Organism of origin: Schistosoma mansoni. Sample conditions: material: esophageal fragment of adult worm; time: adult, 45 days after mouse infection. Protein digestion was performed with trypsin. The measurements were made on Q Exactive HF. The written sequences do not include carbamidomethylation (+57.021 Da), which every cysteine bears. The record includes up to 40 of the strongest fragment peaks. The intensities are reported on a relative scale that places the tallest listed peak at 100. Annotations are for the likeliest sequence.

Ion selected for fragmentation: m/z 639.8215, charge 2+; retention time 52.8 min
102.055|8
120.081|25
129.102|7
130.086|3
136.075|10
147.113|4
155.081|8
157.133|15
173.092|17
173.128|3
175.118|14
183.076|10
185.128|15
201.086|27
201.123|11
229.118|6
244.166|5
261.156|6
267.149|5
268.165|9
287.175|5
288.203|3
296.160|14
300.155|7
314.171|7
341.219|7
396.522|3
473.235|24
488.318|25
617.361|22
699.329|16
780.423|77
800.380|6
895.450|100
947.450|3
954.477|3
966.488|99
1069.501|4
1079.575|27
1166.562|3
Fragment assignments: y1 147.113, y2 261.156, y4 473.235, y6 699.329, y7 800.380, y8 947.450, b2 185.128, y1-H2O 129.102, y1-NH3 130.086, a2 157.133, imm. E 102.055, imm. F 120.081
Possible sequences:
- IAFFTPEPDNK	very high
Modified residues: none; Chemical formula: C60H87N13O18; Theoretical neutral mass: 1277.6292 Da; Explained intensity: 20%; Source protein: Putative malic enzyme (A0A3Q0KMA4); Species: Schistosoma mansoni; Residues the ladder does not order: I1-A2, P6-E7, P8-D9
Likely interfering peptide: EALADYETVIR [z=2] - y1 175.118, b2 201.086, y2 288.203, b3 314.171, y4 488.318, y5 617.361, y6 780.423, y7 895.450, y8 966.488, y9 1079.575